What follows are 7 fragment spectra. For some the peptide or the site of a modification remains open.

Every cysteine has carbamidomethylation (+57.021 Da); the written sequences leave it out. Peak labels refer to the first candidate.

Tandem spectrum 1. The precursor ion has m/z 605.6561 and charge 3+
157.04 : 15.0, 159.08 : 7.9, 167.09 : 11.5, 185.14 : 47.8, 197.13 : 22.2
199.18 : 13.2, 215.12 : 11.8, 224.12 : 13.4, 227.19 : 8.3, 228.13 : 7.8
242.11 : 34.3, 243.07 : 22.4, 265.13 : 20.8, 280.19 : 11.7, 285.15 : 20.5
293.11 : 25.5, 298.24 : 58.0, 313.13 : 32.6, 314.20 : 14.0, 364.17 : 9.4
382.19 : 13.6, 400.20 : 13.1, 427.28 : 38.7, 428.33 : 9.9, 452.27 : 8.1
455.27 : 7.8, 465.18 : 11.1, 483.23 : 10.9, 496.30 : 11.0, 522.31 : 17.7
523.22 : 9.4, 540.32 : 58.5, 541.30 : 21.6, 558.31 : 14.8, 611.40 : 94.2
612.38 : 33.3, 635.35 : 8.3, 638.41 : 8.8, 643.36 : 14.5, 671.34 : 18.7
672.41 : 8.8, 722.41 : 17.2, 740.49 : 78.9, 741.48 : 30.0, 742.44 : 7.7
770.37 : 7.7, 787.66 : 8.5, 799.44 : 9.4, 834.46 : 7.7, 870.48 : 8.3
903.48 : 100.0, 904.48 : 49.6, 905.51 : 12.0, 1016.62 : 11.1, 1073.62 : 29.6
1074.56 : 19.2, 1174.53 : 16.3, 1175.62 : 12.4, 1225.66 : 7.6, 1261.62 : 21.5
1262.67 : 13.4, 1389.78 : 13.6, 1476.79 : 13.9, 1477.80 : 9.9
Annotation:
y1 +R[+10.0083]	185.14
y2 +L	298.24
y3 +E	427.28
y4 +L	540.32
y5 +A	611.40
y6 +E	740.49
y7 +Y	903.48
y7²⁺	452.27
y8 +I	1016.62
y9 +G	1073.62
y10 +T	1174.53
y11 +S	1261.62
y13 +GA	1389.78
y14 +S	1476.79
y15²⁺ +P	787.66
b3 +AAV	242.11
b6 +PSG	483.23
b10	799.44
b10²⁺	400.20
b14²⁺	638.41
y1-H2O	167.09
y2-H2O	280.19
y4-H2O	522.31
y6-H2O	722.41
b3-H2O	224.12
b6-H2O	465.18
a6	455.27
y3 isotope	428.33
y4 isotope	541.30
y5 isotope	612.38
y6 isotope	741.48
y7 isotope	904.48
y9 isotope	1074.56
y10 isotope	1175.62
y11 isotope	1262.67
y14 isotope	1477.80
Suggested sequence: AAVPSGASTGIYEALELR[+10.0083] - very high, 99%
Modifications: a heavy SILAC label on R18 | Chemical formula: C73[13C]6H129N17[15N]4O27

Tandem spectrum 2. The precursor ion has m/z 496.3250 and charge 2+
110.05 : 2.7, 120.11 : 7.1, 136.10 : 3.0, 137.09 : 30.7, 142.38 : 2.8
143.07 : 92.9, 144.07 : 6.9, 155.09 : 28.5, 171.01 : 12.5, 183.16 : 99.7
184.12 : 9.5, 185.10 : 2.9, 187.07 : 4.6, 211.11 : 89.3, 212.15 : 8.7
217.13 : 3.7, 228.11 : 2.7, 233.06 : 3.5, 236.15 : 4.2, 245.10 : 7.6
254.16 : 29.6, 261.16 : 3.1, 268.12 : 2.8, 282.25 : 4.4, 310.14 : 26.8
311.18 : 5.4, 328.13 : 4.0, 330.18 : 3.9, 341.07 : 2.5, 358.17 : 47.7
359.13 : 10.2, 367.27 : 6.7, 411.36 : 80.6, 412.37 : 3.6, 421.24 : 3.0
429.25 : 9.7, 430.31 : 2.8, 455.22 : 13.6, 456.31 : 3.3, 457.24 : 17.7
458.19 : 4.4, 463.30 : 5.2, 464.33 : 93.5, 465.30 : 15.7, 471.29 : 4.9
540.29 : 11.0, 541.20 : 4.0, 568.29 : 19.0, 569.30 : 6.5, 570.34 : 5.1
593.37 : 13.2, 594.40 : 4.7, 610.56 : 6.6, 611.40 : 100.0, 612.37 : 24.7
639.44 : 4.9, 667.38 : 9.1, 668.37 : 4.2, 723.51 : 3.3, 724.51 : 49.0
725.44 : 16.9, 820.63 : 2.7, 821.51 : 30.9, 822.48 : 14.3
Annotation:
y1 +K[+8.0142]	155.09
y2 +V	254.16
y3 +L	367.27
y4 +P	464.33
y5 +F	611.40
y6 +L	724.51
y7 +P	821.51
y7²⁺	411.36
b2 +GL	171.01
b3 +P	268.12
y1-H2O	137.09
y2-H2O	236.15
y5-H2O	593.37
a2	143.07
Imm-F	120.11
y4 isotope	465.30
y5 isotope	612.37
y6 isotope	725.44
y7 isotope	822.48
Suggested sequence: GLPLFPLVK[+8.0142] - very high, 99%
Modifications: a heavy SILAC label on K9 | Chemical formula: C44[13C]6H82N8[15N]2O10

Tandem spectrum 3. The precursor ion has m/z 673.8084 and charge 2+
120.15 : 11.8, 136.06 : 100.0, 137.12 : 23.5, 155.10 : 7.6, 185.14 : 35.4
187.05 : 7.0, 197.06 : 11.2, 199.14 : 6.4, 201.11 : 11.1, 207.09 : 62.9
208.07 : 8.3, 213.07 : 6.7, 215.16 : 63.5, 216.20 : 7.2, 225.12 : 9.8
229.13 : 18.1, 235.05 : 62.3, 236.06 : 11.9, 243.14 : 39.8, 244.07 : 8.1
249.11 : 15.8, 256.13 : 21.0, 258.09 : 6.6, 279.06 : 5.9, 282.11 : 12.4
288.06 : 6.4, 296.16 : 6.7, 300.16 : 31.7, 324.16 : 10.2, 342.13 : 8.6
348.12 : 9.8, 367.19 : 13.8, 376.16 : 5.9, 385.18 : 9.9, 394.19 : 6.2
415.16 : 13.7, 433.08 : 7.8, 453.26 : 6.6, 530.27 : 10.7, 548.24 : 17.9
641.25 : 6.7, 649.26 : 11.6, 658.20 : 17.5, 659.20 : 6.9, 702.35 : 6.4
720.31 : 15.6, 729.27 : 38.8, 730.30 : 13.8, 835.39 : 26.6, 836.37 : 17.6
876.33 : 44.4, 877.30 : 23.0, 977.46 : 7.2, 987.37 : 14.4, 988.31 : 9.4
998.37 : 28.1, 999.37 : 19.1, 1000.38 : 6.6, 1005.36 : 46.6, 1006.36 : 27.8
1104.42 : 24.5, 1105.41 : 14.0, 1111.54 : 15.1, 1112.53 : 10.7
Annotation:
y1 +R[+10.0083]	185.14
y2 +D	300.16
y3 +D	415.16
y4 +D	530.27
y5 +Q	658.20
y6 +A	729.27
y7 +F	876.33
y8 +E	1005.36
y9 +V	1104.42
b2 +EL	243.14
b3 +V	342.13
y2-H2O	282.11
y5-NH3	641.25
y8-H2O	987.37
b2-H2O	225.12
b3-H2O	324.16
b4-H2O	453.26
a2	215.16
Imm-F	120.15
y5 isotope	659.20
y6 isotope	730.30
y7 isotope	877.30
y8-H2O isotope	988.31
y8 isotope	1006.36
y9 isotope	1105.41
Suggested sequence: ELVEFAQDDDR[+10.0083] - very high, 99%
Modifications: a heavy SILAC label on R11 | Chemical formula: C50[13C]6H85N11[15N]4O23

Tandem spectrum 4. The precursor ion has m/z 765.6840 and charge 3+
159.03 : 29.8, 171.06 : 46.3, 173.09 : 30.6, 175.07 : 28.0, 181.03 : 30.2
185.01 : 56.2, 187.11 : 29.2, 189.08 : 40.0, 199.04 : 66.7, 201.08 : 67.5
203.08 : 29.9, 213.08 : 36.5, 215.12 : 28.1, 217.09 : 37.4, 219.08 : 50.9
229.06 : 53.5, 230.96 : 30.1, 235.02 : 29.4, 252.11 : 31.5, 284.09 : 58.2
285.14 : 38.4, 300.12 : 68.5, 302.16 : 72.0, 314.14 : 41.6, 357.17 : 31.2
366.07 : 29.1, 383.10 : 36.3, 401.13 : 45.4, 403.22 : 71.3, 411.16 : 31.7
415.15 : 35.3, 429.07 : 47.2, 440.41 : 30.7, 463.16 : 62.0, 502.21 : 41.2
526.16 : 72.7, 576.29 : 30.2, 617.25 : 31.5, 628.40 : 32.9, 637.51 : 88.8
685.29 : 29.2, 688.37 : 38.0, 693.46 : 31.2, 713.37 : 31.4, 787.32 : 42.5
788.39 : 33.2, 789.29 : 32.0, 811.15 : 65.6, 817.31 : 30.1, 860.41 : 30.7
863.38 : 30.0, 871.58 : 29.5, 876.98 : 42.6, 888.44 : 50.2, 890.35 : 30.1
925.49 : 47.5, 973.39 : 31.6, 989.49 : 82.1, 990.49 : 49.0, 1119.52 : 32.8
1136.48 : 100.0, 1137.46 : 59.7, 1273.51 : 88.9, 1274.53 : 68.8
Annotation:
y2 +FK[+8.0142]	302.16
y3 +T	403.22
y4 +V	502.21
y6 +GE	688.37
y7 +E	817.31
y8 +A	888.44
y9 +T	989.49
y10 +F	1136.48
y11 +H	1273.51
y11²⁺	637.51
y12³⁺ +I	463.16
y14²⁺ +AY	811.15
y16³⁺ +PM	617.25
b2 +ES	217.09
b2-H2O	199.04
b4-H2O	429.07
b5-H2O	526.16
a2	189.08
y12-NH3²⁺ or y12-H2O²⁺	685.29
y9 isotope	990.49
y10 isotope	1137.46
y11 isotope	1274.53
Suggested sequence: ESDDPMAYIHFTAEGEVTFK[+8.0142] - very high, 99%
Modifications: a heavy SILAC label on K20 | Chemical formula: C96[13C]6H147N21[15N]2O35S

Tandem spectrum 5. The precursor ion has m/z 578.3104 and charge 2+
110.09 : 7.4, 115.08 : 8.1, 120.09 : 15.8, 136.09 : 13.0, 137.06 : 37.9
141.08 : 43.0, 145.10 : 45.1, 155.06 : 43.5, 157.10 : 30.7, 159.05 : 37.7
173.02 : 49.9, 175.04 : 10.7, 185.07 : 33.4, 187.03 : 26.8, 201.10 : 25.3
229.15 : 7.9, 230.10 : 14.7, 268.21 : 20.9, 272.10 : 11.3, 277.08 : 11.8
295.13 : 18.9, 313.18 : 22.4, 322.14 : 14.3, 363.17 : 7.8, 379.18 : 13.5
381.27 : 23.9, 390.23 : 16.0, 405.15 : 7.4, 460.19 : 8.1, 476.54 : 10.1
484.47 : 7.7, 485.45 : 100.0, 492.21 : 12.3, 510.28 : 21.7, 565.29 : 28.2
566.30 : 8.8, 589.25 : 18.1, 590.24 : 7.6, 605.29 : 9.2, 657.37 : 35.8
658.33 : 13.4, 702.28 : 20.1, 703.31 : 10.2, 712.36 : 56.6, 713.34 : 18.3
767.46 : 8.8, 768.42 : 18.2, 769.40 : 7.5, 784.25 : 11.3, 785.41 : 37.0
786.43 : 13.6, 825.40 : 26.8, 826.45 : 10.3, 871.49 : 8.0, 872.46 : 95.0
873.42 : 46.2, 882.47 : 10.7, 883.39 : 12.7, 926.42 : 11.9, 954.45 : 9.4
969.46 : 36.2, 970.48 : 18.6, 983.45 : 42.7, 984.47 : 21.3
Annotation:
y1 +K[+8.0142]	155.06
y2 +L	268.21
y3 +L	381.27
y4 +E	510.28
y5 +F	657.37
y6 +Q	785.41
y7 +S	872.46
y8 +P	969.46
y8²⁺	485.45
b2 +AD	187.03
y1-H2O	137.06
y3-H2O	363.17
y6-H2O	767.46
y6-NH3	768.42
b9-H2O	983.45
a2	159.05
Imm-F	120.09
y5 isotope	658.33
y6-NH3 isotope	769.40
y6 isotope	786.43
y7 isotope	873.42
y8 isotope	970.48
Suggested sequence: ADPSQFELLK[+8.0142] - very high, 99%
Modifications: a heavy SILAC label on K10 | Chemical formula: C46[13C]6H82N10[15N]2O17

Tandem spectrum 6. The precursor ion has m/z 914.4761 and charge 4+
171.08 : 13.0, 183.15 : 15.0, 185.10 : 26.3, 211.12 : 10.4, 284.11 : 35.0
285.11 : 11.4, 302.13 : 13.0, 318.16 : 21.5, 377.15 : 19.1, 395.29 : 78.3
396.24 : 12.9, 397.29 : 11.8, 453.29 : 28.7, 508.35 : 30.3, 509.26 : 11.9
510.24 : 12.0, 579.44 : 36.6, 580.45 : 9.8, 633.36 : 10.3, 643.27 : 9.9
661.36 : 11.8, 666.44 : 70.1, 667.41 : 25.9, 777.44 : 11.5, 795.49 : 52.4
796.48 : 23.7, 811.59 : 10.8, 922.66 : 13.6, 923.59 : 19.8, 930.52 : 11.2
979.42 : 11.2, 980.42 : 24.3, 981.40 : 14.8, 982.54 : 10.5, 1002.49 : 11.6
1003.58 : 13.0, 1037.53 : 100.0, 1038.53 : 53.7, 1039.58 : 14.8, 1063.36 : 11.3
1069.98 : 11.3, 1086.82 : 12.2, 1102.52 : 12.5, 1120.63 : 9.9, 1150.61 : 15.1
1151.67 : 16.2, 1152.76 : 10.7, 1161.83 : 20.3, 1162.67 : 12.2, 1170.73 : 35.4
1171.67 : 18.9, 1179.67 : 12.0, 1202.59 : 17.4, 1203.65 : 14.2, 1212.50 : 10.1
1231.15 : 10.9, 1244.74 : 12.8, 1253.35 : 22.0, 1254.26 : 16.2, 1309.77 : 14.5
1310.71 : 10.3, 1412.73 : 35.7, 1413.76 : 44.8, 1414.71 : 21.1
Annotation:
y1 +R[+10.0083]	185.10
y3 +PL	395.29
y4 +L	508.35
y5 +A	579.44
y6 +S	666.44
y7 +E	795.49
y8 +Q	923.59
y9 +G	980.42
y10 +G	1037.53
y11 +I	1150.61
y27³⁺	1002.49
b2 +LG	171.08
b3 +F	318.16
b17²⁺	979.42
b21²⁺	1179.67
b22²⁺ +F	1253.35
b23²⁺ +I	1309.77
b6-H2O	633.36
b21-H2O²⁺	1170.73
a4	453.29
a5	510.24
y7-H2O or y21³⁺	777.44
y3 isotope	396.24
y4 isotope	509.26
y5 isotope	580.45
y6 isotope	667.41
y7 isotope	796.48
y9 isotope	981.40
y10 isotope	1038.53
Suggested sequence: LGFYGLDESDLDK[+8.0142]VFHLPTTTFIGGQESALPLR[+10.0083] - very high, 99%
Modifications: a heavy SILAC label on K13 and a heavy SILAC label on R33 | Chemical formula: C155[13C]12H254N34[15N]6O51

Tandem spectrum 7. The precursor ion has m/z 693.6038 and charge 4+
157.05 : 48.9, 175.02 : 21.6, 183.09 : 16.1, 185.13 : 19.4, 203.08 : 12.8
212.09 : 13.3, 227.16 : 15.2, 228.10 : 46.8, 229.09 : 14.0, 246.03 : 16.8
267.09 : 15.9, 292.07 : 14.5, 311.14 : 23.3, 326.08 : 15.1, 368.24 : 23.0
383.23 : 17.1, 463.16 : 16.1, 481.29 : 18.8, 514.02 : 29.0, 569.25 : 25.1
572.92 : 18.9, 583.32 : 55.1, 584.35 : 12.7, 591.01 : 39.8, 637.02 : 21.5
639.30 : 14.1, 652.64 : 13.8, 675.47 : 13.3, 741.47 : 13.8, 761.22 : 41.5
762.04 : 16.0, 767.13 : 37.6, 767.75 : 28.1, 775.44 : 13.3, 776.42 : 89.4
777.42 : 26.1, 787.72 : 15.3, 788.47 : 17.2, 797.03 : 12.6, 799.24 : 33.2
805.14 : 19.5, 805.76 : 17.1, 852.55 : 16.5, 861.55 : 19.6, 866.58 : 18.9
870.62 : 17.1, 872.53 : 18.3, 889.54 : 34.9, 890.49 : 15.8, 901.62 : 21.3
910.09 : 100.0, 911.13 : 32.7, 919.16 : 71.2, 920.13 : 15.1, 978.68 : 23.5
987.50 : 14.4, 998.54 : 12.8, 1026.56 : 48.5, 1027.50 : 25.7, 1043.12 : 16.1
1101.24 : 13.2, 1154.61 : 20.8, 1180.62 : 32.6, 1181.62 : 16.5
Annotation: none
Suggested sequence: none found

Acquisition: Organism(s): Homo sapiens. The measurements were made on Orbitrap Fusion. Expect fragment mass errors of up to 0.5 m/z.